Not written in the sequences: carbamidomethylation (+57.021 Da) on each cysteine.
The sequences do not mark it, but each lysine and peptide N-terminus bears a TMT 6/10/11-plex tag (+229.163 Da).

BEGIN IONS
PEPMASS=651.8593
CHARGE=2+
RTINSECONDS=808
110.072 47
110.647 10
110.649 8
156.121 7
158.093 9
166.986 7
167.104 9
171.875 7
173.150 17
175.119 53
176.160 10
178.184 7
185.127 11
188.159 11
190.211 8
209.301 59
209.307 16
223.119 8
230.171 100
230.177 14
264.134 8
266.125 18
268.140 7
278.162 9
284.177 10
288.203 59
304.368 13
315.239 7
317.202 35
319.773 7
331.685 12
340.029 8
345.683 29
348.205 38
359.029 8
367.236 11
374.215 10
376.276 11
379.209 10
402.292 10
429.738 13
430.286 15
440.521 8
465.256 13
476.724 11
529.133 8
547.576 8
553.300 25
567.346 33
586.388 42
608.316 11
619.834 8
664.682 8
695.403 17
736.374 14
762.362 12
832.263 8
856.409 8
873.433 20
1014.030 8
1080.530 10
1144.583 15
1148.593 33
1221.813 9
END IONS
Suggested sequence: SLHQYAAQR
P(correct): 99%
Mass error: -0.2 ppm
Explained intensity: 42%
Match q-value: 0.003
Protein: Dymeclin (DYM, Q7RTS9)
Ion assignments: [(110.07, "Imm-H"), (158.09, "y_1-17"), (175.12, "y_1"), (230.17, "tag ion"), (317.20, "b_1"), (348.21, "b_4^2"), (374.22, "y_3"), (379.21, "internal LHQ"), (402.29, "a_2"), (429.74, "b_5^2"), (430.29, "b_2"), (465.26, "b_6^2"), (567.35, "b_3"), (608.32, "y_5"), (695.40, "b_4"), (736.37, "y_6"), (856.41, "y_7-17"), (873.43, "y_7")]

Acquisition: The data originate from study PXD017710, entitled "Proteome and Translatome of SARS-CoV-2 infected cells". Biological source: Homo sapiens. Proteins were proteolysed with trypsin. Acquisition: HCD on Q Exactive HF.